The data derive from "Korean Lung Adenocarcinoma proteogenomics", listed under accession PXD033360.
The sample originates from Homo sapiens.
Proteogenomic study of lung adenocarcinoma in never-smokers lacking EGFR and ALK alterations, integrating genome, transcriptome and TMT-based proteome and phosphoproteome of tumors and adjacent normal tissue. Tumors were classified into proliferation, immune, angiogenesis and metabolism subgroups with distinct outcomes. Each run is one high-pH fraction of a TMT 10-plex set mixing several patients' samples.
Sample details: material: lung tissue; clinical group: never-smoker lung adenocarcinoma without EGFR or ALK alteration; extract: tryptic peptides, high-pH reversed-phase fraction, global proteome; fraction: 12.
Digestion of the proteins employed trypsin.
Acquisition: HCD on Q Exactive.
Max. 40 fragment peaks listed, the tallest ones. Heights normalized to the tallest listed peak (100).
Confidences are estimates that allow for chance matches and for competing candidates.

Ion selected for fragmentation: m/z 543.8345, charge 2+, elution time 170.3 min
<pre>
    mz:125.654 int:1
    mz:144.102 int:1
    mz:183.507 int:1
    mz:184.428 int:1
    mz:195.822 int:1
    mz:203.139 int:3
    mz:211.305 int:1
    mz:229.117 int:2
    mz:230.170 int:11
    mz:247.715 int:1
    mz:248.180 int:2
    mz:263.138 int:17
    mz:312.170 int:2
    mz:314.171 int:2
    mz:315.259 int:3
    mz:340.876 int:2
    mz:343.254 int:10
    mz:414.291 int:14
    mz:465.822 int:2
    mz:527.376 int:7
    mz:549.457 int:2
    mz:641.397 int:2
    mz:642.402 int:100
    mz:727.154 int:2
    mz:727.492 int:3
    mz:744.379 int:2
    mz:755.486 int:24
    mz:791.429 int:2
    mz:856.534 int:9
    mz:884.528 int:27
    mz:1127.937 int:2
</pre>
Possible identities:
1. [+229.1629]-LALDIEIA (65%)
2. [+229.1629]-LALDLEIA (30%)
Precursor neutral mass: 1085.654 Da
Peak assignments (top candidate):
203.14  y2
343.25  b1
414.29  b2
527.38  b3
642.40  b4
755.49  b5
884.53  b6
314.17  y3-H2O
315.26  a1
727.49  a5
856.53  a6
229.12  int. LD
230.17  intact tag